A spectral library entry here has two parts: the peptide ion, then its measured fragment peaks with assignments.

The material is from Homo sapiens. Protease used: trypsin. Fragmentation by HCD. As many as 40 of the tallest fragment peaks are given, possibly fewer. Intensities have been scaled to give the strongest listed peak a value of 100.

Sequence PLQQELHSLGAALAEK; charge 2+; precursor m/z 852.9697
mz 129.103 intens 21.18 y1-H2O
mz 147.113 intens 35.23 y1
mz 183.150 intens 35.37 a2
mz 211.145 intens 35.00 b2
mz 258.146 intens 33.40 y2-H2O
mz 276.156 intens 44.50 y2
mz 339.204 intens 71.83 b3
mz 347.194 intens 72.23 y3
mz 460.278 intens 35.81 y4
mz 467.263 intens 31.31 b4
mz 531.315 intens 31.11 y5
mz 587.817 intens 49.39 b11++
mz 596.306 intens 51.29 b5
mz 623.335 intens 87.64 b12++
mz 659.374 intens 57.64 y7
mz 679.876 intens 19.94 b13++
mz 709.391 intens 40.50 b6
mz 738.897 intens 34.40 y14-H2O++
mz 739.391 intens 77.73 y14-NH3++
mz 747.902 intens 38.53 y14++
mz 772.459 intens 32.01 y8
mz 804.444 intens 30.77 y15++
mz 809.938 intens 13.90
mz 818.451 intens 13.91 a7
mz 843.966 intens 44.09 p-H2O++
mz 844.464 intens 50.92 p-NH3++
mz 846.450 intens 51.90 b7
mz 859.490 intens 76.44 y9
mz 933.484 intens 24.61 b8
mz 996.551 intens 100.00 y10
mz 1028.565 intens 14.27 b9-H2O
mz 1046.566 intens 23.79 b9
mz 1109.636 intens 49.46 y11
mz 1174.625 intens 23.13 b11
mz 1238.677 intens 38.26 y12
mz 1245.666 intens 33.20 b12
mz 1349.715 intens 19.96 y13-NH3
mz 1358.748 intens 24.37 b13
mz 1366.739 intens 31.14 y13
mz 1429.784 intens 22.95 b14
Match confidence: 99%

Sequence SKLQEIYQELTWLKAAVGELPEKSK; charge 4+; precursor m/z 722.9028
mz 129.103 intens 34.13 y1-H2O
mz 136.076 intens 24.46 imm(Y)
mz 159.092 intens 9.75 imm(W)
mz 216.135 intens 15.99 b2
mz 258.109 intens 6.63 int(QE)
mz 292.130 intens 9.88 int(YQ)
mz 294.672 intens 29.54 y5++
mz 351.214 intens 11.02 y6++
mz 355.199 intens 11.09 int(PEK)
mz 362.241 intens 9.16 y3
mz 371.193 intens 8.91 int(LQE)
mz 442.231 intens 6.07 int(PEKS)
mz 444.246 intens 8.06 y8++
mz 491.284 intens 6.48 y4
mz 556.311 intens 8.44
mz 570.328 intens 9.00 y5-H2O
mz 586.321 intens 9.74 b5
mz 588.337 intens 100.00 y5
mz 628.866 intens 10.50 y12++
mz 669.399 intens 8.64
mz 685.410 intens 6.87 y13++
mz 699.406 intens 23.05 b6
mz 701.420 intens 17.14 y6
mz 778.449 intens 15.09 y14++
mz 828.971 intens 25.88 y15++
mz 829.473 intens 29.64 y15++ iso1
mz 862.470 intens 12.07 b7
mz 885.516 intens 10.42 y16++
mz 886.016 intens 15.88 y16++ iso1
mz 887.485 intens 26.12 y8
mz 950.035 intens 13.71 y17++
mz 950.536 intens 18.01 y17++ iso1
mz 952.024 intens 10.06 b16++
mz 986.552 intens 8.68 y9
mz 990.529 intens 8.32 b8
mz 1005.553 intens 5.91 y18-NH3++
mz 1057.596 intens 6.82 y10
mz 1094.589 intens 10.63 b19++
mz 1119.571 intens 16.53 b9
mz 1128.630 intens 10.46 y11
Match confidence: 99%

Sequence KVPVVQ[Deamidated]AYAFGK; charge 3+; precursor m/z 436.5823
mz 120.081 intens 15.58 imm(F)
mz 129.102 intens 45.09 y1-H2O
mz 136.075 intens 80.37 imm(Y)
mz 147.112 intens 16.64 y1
mz 169.133 intens 22.42 int(VP-CO)
mz 175.118 intens 11.76
mz 183.149 intens 15.89
mz 186.123 intens 14.65 y2-H2O
mz 197.128 intens 38.62 int(VP)
mz 204.134 intens 69.34 y2
mz 207.112 intens 26.95 int(AY-CO)
mz 229.118 intens 11.45 int(VQ[Deamidated])
mz 235.107 intens 25.17 int(AY)
mz 296.196 intens 56.88 int(VPV)
mz 299.243 intens 10.60
mz 306.144 intens 16.77 int(AYA)
mz 346.139 intens 19.45
mz 351.202 intens 98.00 y3
mz 379.270 intens 21.53
mz 396.296 intens 26.54 a4
mz 401.286 intens 20.24
mz 407.264 intens 23.34 b4-NH3
mz 417.176 intens 13.85
mz 422.238 intens 89.89 y4
mz 424.290 intens 100.00 b4
mz 425.236 intens 30.91 int(PVVQ[Deamidated])
mz 495.364 intens 26.22 a5
mz 496.275 intens 10.14 int(PVVQ[Deamidated]A)
mz 510.231 intens 12.22
mz 523.359 intens 42.33 b5
mz 585.301 intens 74.56 y5
mz 587.351 intens 71.04
mz 605.301 intens 9.85
mz 623.313 intens 26.76
mz 624.407 intens 11.34 a6
mz 652.401 intens 28.37 b6
mz 656.338 intens 75.54 y6
mz 723.440 intens 15.23 b7
mz 767.369 intens 29.37
mz 785.380 intens 52.39 y7
Match confidence: 99%